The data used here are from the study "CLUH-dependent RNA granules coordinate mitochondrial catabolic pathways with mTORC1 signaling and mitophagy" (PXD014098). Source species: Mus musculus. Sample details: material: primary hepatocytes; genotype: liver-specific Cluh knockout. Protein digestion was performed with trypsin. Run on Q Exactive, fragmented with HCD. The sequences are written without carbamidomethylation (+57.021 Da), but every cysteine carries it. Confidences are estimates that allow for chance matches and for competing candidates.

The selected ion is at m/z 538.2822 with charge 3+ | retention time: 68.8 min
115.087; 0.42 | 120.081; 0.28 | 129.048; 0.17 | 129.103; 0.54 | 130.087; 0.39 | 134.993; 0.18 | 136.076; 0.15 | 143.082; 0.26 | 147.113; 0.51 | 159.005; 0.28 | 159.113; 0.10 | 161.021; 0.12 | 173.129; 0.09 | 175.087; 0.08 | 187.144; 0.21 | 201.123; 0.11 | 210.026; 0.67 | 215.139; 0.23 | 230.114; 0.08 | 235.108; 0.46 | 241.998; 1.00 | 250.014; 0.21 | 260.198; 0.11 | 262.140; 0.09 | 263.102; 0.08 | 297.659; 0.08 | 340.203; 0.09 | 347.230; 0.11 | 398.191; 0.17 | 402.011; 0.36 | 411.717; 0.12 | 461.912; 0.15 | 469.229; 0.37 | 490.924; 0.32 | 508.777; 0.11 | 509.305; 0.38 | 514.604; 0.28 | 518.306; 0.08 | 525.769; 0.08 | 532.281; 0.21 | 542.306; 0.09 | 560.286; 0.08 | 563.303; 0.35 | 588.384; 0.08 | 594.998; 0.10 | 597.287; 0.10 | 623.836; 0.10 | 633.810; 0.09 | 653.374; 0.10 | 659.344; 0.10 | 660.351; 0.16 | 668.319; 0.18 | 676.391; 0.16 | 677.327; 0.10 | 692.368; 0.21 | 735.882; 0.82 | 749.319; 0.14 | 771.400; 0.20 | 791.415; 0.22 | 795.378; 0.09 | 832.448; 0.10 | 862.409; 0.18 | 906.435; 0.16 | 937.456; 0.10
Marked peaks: a2+ 115.087; y1-H2O+ 129.103; y1-NH3+ 130.087; b2+ 143.082; y1+ 147.113; internal IS-CO 173.129; b4-H2O++ 175.087; internal IS 201.123; b3+ 230.114; y2+ 260.198; b5++ 262.140; b6++ 297.659; y3+ 347.230; b8++ 411.717; y12+++ 461.912; b9++ 469.229; y13+++ 490.924; y14+++ 514.604; b10++ 525.769; precursor-H2O+++ 532.281; b11-H2O++ 560.286; y5+ 563.303; y11++ 623.836; b12++ 633.810; b13-H2O++ 668.319; y6+ 676.391; b13++ 677.327; y12++ 692.368; y13++ 735.882; y14++ 771.400; y7+ 791.415; y8+ 906.435; b9+ 937.456
Putative peptide: AASHRALDDISESIK
Reliability: 0.99
Could also be: none in contention
PTMs: none
Molecular formula: C67H113N21O25
Calculated mass: 1611.8216 Da
Precursor mass error: +1.9 ppm
Explained intensity: 52%
Bond coverage: 13 of 14
From protein: Oligoribonuclease, mitochondrial (Rexo2, Q9D8S4)
Location: 191-205
Taxon: Mus musculus
Residues whose order the peaks leave open: S11-E12